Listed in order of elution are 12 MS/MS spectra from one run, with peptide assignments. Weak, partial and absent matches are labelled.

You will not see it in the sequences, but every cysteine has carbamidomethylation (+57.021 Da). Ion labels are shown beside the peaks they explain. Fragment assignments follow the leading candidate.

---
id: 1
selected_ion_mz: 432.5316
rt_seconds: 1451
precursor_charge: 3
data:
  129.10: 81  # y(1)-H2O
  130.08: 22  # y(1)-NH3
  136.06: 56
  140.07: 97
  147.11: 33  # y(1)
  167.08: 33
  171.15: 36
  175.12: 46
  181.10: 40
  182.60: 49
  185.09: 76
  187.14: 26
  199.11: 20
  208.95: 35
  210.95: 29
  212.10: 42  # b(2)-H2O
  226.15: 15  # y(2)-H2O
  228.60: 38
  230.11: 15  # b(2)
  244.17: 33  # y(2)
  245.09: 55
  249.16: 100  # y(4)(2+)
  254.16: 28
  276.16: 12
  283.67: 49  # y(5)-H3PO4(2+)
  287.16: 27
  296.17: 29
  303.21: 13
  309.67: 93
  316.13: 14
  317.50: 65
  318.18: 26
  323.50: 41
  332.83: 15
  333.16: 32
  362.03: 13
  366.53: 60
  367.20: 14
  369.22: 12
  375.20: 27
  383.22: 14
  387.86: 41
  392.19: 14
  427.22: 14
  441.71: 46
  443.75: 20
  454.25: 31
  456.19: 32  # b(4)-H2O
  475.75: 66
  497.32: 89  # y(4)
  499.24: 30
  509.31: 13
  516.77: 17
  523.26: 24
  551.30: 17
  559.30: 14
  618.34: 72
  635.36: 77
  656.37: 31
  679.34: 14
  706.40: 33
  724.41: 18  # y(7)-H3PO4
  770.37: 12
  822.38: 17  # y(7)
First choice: QTPM[+15.9949]ASS[+79.9663]PRPK
Estimated confidence: 0.95
Other possibilities: none in contention
Mass error: -0.9 ppm
From protein: Heterochromatin protein 1-binding protein 3 (HP1BP3, Q5SSJ5)
Position in protein: 150-160

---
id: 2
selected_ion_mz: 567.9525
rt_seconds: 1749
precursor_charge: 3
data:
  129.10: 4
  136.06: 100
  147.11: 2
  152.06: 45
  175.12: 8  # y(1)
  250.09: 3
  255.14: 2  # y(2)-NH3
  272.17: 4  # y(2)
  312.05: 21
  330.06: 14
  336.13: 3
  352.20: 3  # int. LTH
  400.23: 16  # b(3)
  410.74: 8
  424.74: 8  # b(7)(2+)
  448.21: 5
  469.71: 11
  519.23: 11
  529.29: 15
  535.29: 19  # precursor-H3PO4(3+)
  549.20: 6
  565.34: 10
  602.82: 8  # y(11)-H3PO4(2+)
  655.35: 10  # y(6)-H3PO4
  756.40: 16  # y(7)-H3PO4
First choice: RKDPLTHTSNS[+79.9663]LPR
Estimated confidence: 0.45
Other possibilities: RKDPLTHTS[+79.9663]NSLPR [0.40]
These differ only in where the modification sits.
From protein: Spastin (SPAST, Q9UBP0)
Position in protein: 235-248

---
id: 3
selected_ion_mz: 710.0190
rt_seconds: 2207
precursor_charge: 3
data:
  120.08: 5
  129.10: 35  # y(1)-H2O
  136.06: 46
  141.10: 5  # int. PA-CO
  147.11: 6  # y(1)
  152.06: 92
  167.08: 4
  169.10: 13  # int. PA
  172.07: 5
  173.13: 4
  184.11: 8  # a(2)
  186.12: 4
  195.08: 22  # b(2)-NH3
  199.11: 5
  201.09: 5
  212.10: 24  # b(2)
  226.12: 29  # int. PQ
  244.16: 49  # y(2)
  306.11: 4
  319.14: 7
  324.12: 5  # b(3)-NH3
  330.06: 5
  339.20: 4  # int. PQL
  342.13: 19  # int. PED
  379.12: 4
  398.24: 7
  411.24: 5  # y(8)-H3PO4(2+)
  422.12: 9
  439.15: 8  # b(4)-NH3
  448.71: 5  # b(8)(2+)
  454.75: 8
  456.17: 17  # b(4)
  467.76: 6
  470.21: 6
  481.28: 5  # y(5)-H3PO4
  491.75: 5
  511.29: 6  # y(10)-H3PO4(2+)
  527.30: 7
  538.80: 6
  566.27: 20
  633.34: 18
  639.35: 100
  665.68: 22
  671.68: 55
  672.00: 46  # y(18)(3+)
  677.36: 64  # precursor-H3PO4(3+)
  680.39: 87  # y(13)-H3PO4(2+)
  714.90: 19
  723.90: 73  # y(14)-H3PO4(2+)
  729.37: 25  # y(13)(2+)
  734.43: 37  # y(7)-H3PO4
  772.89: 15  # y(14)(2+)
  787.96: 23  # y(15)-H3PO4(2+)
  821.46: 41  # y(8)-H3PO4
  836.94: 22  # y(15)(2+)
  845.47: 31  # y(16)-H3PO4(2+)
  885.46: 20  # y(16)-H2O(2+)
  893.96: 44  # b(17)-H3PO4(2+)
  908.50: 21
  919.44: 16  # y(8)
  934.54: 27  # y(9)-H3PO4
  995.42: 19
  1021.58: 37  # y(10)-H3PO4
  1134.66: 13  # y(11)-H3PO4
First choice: NPEDKSPQLSLSPRPAS[+79.9663]PK
Estimated confidence: 0.99
Other possibilities: none in contention
Mass error: -0.5 ppm
From protein: Protein Wiz (WIZ, O95785)
Position in protein: 1001-1019

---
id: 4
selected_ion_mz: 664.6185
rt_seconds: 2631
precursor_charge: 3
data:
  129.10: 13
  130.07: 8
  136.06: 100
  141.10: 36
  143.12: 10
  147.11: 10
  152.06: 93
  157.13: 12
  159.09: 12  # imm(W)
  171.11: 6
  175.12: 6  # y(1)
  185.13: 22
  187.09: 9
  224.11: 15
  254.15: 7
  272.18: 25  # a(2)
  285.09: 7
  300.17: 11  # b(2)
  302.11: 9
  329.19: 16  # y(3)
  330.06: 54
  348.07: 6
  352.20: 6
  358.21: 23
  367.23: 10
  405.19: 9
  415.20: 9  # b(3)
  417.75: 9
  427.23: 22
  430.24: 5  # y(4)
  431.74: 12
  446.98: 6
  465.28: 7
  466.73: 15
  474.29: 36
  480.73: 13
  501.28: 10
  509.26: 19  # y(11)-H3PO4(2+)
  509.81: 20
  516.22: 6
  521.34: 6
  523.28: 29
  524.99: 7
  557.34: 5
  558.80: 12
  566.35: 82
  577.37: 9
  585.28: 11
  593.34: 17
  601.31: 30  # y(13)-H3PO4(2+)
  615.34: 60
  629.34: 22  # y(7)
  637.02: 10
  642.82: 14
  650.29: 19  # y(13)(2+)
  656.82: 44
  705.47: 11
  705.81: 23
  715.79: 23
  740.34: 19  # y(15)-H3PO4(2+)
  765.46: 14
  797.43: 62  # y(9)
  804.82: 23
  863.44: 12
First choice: IWDPT[+79.9663]PSHT[+79.9663]PAGAATPGR
Estimated confidence: 0.98
Other possibilities: none in contention
Mass error: -0.1 ppm
From protein: Splicing factor 3B subunit 1 (SF3B1, O75533)
Position in protein: 253-270

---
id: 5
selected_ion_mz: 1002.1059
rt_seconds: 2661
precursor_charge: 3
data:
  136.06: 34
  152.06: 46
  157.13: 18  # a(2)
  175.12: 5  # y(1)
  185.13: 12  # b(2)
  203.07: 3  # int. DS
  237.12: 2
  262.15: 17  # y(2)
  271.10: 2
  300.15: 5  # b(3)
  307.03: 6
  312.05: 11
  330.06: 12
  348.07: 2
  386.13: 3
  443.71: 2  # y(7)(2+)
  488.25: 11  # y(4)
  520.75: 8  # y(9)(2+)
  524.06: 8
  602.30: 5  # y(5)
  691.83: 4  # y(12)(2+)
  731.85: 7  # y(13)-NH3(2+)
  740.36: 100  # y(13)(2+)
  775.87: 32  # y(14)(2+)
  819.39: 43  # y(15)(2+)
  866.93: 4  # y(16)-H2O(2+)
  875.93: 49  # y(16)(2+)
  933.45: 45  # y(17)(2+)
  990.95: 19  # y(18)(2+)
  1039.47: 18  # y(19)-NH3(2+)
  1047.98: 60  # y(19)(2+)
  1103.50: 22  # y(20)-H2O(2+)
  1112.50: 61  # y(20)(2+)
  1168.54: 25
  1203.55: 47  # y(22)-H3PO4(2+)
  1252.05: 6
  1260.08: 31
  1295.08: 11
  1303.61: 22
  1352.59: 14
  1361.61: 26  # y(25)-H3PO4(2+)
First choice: ALDSNS[+79.9663]LENDDLSAPGREPGHFNPESR
Estimated confidence: 0.80
Other possibilities: ALDS[+79.9663]NSLENDDLSAPGREPGHFNPESR [0.15]
These differ only in where the modification sits.
From protein: Leucine-rich repeat flightless-interacting protein 1 (LRRFIP1, Q32MZ4)
Position in protein: 763-789

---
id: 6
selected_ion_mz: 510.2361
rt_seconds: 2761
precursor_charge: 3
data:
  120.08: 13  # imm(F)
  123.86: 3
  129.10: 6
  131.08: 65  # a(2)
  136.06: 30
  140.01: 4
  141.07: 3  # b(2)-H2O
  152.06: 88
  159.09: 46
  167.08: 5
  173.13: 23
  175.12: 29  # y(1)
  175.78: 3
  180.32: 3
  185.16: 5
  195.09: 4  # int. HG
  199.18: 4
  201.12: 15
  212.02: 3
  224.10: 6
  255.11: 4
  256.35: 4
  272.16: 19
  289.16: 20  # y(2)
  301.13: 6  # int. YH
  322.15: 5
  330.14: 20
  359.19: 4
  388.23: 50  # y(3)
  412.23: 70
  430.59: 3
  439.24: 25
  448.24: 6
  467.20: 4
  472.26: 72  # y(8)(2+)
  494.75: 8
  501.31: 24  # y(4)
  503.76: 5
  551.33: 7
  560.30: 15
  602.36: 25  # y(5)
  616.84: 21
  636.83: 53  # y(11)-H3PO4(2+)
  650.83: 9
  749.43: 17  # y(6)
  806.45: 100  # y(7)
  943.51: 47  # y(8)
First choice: SAS[+79.9663]PYHGFTIVNR
Estimated confidence: 0.98
Other possibilities: none in contention
Mass error: -0.4 ppm
From protein: mRNA-decapping enzyme 1A (DCP1A, Q9NPI6)
Position in protein: 60-72

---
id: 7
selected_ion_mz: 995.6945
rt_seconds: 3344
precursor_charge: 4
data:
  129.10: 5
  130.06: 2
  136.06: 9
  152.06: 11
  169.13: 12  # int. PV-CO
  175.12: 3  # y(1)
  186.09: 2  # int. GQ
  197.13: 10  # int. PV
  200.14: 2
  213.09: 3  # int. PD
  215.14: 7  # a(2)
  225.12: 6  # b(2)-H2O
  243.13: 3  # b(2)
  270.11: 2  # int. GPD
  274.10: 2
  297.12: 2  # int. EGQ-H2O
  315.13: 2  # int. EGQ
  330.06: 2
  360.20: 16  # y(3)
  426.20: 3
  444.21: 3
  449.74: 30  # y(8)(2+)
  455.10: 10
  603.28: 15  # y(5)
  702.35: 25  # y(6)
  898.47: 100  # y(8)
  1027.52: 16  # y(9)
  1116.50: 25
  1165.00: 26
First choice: ELEGQEPEPRPTEEEPGS[+79.9663]PWSGPDELEPVVQDGQR
Estimated confidence: 0.40
Other possibilities: ELEGQEPEPRPTEEEPGSPWS[+79.9663]GPDELEPVVQDGQR [0.10]; ELEGQEPEPRPT[+79.9663]EEEPGSPWSGPDELEPVVQDGQR [0.05]
These differ only in where the modification sits.

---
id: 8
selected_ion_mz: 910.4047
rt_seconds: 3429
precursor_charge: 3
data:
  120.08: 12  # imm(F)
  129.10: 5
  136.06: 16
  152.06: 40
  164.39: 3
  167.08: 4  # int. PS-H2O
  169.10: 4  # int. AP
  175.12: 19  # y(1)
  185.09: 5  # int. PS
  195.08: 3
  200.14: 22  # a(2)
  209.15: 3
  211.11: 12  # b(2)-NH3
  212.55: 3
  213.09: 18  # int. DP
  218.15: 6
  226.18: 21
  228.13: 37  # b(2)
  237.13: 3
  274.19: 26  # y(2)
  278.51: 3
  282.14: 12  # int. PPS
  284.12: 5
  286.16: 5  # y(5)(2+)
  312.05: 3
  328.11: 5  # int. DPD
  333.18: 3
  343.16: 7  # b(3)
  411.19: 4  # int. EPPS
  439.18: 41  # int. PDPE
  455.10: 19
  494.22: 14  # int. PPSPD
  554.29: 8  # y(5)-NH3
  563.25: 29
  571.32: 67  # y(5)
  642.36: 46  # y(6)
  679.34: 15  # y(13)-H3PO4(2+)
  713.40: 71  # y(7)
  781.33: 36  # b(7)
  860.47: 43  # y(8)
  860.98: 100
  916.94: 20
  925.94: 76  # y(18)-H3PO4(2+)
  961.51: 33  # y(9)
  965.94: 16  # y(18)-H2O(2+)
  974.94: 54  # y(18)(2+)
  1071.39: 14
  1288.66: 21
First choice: NLDPDPEPPSPDS[+79.9663]PTETFAAPAEVR
Estimated confidence: 0.85
Other possibilities: NLDPDPEPPS[+79.9663]PDSPTETFAAPAEVR [0.10]
These differ only in where the modification sits.
Mass error: +0.6 ppm
From protein: Spindlin interactor and repressor of chromatin-binding protein (SPINDOC, Q9BUA3)
Position in protein: 239-263

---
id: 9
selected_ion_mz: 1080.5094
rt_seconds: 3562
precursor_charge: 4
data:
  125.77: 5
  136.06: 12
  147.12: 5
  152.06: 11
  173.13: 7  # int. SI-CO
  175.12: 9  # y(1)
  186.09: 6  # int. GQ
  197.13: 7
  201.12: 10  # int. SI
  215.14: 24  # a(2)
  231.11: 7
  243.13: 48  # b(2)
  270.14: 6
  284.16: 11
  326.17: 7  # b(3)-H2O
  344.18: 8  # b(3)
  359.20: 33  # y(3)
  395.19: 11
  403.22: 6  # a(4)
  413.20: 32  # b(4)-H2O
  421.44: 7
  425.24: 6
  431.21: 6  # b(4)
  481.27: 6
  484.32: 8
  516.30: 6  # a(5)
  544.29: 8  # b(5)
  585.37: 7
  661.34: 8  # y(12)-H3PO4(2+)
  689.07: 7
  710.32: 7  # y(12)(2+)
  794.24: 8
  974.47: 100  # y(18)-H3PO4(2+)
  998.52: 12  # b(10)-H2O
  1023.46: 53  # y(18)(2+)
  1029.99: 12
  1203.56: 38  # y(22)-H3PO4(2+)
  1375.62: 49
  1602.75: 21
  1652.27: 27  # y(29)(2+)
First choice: IETSIGQSTVIIDLTEDSNEQPDSLVDHNKLNSEAS[+79.9663]PSR
Estimated confidence: 0.75
Other possibilities: IETSIGQSTVIIDLTEDSNEQPDSLVDHNKLNS[+79.9663]EASPSR [0.10]
These differ only in where the modification sits.
From protein: Chromatin assembly factor 1 subunit A (CHAF1A, Q13111)
Position in protein: 106-144

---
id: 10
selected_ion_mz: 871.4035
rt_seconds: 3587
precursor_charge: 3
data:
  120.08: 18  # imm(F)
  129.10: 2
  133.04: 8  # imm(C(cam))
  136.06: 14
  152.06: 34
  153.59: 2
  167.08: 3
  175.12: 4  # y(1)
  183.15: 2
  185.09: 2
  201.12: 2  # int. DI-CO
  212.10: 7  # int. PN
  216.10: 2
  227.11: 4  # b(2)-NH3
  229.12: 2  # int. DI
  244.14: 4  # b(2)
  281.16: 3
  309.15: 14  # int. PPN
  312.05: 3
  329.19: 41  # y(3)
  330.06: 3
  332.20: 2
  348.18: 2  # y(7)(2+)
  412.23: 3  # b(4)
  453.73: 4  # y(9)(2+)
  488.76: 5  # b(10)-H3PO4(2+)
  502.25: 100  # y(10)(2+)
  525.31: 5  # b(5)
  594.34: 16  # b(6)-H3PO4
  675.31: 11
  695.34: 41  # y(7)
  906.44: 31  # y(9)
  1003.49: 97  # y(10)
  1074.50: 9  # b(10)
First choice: SRPALS[+79.9663]PLGDIDFCPPNPGPDGPR
Estimated confidence: 0.90
Other possibilities: none in contention
Mass error: -0.1 ppm
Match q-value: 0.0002
From protein: Proline-rich protein 12 (PRR12, Q9ULL5)
Position in protein: 1130-1153

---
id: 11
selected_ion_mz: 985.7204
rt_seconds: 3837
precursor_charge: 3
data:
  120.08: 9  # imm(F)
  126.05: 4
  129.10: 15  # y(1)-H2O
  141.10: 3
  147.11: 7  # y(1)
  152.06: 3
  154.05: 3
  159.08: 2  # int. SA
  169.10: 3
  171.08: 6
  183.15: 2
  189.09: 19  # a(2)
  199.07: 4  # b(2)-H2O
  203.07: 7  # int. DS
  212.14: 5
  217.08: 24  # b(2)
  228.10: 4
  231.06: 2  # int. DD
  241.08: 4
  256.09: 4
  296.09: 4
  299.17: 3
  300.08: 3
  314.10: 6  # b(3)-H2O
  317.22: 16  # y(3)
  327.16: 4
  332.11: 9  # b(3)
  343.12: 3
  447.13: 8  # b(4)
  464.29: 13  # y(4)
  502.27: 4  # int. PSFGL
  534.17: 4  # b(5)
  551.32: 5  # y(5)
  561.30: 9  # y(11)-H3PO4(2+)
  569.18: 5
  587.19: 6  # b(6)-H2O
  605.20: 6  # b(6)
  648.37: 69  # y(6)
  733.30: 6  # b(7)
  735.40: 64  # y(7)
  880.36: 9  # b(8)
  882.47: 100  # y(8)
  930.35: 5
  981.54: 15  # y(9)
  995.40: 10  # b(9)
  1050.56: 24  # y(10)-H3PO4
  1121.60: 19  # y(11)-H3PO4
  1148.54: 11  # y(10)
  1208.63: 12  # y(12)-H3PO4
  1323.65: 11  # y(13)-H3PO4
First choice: SEDDSAKFDS[+79.9663]NEEDSAS[+79.9663]VFSPSFGLK
Estimated confidence: 0.98
Other possibilities: none in contention
Mass error: -0.9 ppm
From protein: DNA topoisomerase 2-beta (TOP2B, Q02880)
Position in protein: 1457-1482

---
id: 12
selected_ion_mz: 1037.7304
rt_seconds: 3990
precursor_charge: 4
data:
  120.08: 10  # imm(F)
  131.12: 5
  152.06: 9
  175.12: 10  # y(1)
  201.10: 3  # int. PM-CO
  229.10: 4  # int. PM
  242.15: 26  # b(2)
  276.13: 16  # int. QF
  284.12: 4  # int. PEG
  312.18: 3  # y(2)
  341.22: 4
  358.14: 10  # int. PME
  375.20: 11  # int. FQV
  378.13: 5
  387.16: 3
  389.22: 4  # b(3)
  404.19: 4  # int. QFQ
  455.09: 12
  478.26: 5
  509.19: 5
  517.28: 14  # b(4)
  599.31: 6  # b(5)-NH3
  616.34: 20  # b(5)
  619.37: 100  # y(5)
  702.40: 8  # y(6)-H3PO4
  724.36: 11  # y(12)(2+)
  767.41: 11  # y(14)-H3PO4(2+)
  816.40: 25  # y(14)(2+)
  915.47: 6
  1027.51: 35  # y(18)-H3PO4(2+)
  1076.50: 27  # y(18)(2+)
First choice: LQFQVPEGLCASS[+79.9663]PTLTSPMEYPSPVNSLHT[+79.9663]PPLHR
Estimated confidence: 0.30
Other possibilities: LQFQVPEGLCASSPTLTS[+79.9663]PMEYPSPVNSLHT[+79.9663]PPLHR [0.30]; LQFQVPEGLCAS[+79.9663]SPTLTSPMEYPSPVNSLHT[+79.9663]PPLHR [0.05]; LQFQVPEGLCASS[+79.9663]PTLTSPMEYPSPVNS[+79.9663]LHTPPLHR [0.05]
These differ only in where the modification sits.

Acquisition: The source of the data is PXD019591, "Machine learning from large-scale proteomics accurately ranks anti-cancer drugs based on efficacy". Biological source: Homo sapiens. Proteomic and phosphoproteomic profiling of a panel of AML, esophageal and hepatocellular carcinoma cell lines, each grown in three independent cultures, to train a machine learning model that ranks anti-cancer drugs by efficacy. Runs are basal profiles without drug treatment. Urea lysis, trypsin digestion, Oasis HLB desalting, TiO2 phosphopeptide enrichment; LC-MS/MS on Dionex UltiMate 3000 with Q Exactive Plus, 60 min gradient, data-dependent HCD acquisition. Sample conditions: material: cancer cell line. Protein cleavage by trypsin. Recorded on Q Exactive Plus.